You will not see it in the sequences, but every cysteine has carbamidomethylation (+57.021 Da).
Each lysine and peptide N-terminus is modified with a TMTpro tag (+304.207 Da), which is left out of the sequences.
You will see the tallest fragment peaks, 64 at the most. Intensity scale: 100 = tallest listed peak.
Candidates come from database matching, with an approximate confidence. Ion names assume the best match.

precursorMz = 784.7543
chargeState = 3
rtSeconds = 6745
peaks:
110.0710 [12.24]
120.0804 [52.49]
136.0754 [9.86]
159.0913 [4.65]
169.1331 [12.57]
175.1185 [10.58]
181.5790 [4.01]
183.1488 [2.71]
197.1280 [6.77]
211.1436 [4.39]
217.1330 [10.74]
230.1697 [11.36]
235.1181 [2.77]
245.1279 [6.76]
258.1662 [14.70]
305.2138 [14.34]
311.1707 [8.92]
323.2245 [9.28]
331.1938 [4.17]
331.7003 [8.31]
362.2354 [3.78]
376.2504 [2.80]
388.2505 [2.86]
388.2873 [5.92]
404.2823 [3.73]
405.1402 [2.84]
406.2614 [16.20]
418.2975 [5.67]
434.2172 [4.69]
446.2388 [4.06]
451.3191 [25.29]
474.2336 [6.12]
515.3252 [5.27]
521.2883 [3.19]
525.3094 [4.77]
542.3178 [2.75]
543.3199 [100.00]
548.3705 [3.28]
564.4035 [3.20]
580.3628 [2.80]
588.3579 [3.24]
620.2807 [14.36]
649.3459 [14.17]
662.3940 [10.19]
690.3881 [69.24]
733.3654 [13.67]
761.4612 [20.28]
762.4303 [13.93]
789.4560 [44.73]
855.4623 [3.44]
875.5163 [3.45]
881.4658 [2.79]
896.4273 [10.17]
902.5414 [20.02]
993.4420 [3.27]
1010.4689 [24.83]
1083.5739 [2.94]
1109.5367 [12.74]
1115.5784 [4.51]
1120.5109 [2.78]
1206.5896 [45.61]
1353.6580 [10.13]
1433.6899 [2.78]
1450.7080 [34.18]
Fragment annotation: immonium H = 110.0710, immonium F = 120.0804, immonium Y = 136.0754, int PV-CO = 169.1331, y1 = 175.1185, int LP-CO = 183.1488, int PV = 197.1280, int LP = 211.1436, int PF-CO = 217.1330, int PF = 245.1279, tag ion = 305.2138, int PVN = 311.1707, b1 = 406.2614, y3 = 434.2172, int PVNY = 474.2336, a2 = 515.3252, b2-H2O = 525.3094, b2 = 543.3199, y5 = 620.2807, a3 = 662.3940, b3 = 690.3881, y6 = 733.3654, a4 = 761.4612, b4 = 789.4560, y7 = 896.4273, b5 = 902.5414, y8-NH3 = 993.4420, y8 = 1010.4689, y9 = 1109.5367, y10 = 1206.5896, y11 = 1353.6580, y12-NH3 = 1433.6899, y12 = 1450.7080
Sequence: THFVLPFPVNYIGECVR
Chance of being right: 0.99
Also possible: none in contention
PTMs: only the fixed ones
Molecular formula: C104[13C]7H167N25[15N]2O27S
Calculated monoisotopic mass: 2351.2421 Da
Error: -0.4 ppm
Matched intensity: 77%
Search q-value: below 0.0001
Precursor neutral mass: 2351.241 Da
Order taken from the database: G13-E14, C15-V16
Probable co-eluting peptide: TDGALLVNAMFFKPHWDEK (4+, m/z 783.68): y1 = 451.3191, b2 = 521.2883, y2 = 580.3628, b4 = 649.3459, b5 = 762.4303, b6 = 875.5163, y4 = 881.4658, y6 = 1115.5784

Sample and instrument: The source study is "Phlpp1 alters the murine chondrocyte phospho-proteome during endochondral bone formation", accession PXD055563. Sample species: Mus musculus. The sample: material: chondrocytes; extract: total protein (unenriched); fraction: 09. Peptides were produced with trypsin as the protease. Mass spectrometer used: Orbitrap Fusion Lumos.